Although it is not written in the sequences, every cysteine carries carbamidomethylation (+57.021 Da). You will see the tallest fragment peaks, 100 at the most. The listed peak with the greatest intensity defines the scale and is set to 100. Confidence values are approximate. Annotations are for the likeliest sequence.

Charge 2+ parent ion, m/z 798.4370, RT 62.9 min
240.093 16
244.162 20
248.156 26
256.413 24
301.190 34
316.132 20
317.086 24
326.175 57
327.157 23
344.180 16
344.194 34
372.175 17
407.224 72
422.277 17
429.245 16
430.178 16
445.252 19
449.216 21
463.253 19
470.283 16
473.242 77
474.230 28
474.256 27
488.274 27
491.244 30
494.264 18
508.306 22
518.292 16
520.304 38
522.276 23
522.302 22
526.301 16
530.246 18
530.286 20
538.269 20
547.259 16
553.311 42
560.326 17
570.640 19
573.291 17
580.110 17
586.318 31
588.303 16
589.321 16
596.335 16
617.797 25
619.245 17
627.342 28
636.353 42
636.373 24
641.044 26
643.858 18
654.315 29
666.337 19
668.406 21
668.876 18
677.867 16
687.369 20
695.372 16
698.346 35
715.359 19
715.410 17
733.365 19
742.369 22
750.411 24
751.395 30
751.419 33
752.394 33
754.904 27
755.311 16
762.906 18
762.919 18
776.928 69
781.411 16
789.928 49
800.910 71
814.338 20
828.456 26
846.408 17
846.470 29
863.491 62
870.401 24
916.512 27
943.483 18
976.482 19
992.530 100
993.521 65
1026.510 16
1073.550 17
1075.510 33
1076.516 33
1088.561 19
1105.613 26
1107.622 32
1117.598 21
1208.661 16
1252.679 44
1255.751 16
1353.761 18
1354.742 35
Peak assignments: y2 = 248.156, y4 = 508.306, y5 = 636.373, y6 = 750.411, y7 = 863.491, y8 = 992.530, y9 = 1105.613, y9 2+ = 553.311, y10 = 1252.679, y12 2+ = 762.919, b3 = 344.194, b7 = 846.470, b9 = 1088.561, b3-H2O = 326.175, b3-NH3 = 327.157, b4-H2O = 473.242, b4-NH3 = 474.230, b5-H2O = 586.318, b6-H2O = 715.359, b7-H2O = 828.456, b8-NH3 = 943.483, b11-NH3 2+ = 666.337, precursor-NH3 2+ = 789.928, TFIE internal = 491.244
Sequence: AK[Carbamyl]TFIEINQIFTK
Certainty: 90%
Next best: none in contention
Molecular formula: C74H118N18O21
Error: -7.8 ppm
Share of listed intensity explained: 32%
Neutral mass: 1594.859 Da
Order not shown by the fragments: K2-T3, I10-F11, T12-K13

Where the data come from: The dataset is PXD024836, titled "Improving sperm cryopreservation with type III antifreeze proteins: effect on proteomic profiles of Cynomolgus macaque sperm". The peptides result from digestion with trypsin. Source instrument: timsTOF Pro.